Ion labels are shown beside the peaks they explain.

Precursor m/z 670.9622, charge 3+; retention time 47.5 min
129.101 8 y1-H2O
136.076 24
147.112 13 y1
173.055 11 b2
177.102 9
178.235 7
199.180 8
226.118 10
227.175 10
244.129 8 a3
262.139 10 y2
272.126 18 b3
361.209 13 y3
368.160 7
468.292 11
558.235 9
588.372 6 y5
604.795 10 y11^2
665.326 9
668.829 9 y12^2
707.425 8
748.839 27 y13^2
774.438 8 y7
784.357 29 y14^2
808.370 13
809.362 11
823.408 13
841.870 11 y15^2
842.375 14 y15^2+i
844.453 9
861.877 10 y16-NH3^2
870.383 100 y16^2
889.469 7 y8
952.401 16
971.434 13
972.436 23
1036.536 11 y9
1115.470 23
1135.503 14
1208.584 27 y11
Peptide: DGVGDAC[Carbamidomethyl]QGDFDADKVVDK (prob. 99%)
Modifications: carbamidomethylation on C7
Elemental formula: C82H127N23O34S
Calculated monoisotopic mass: 2009.8636 Da
Bonds covered: 14 of 18
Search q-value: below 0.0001
Measured neutral mass: 2009.865 Da
Stretches of unproven order: D1-G2, G9-D10, A13-D14, K15-V16

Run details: The protease here was trypsin. Acquisition details: instrument Orbitrap Fusion Lumos, fragmentation HCD.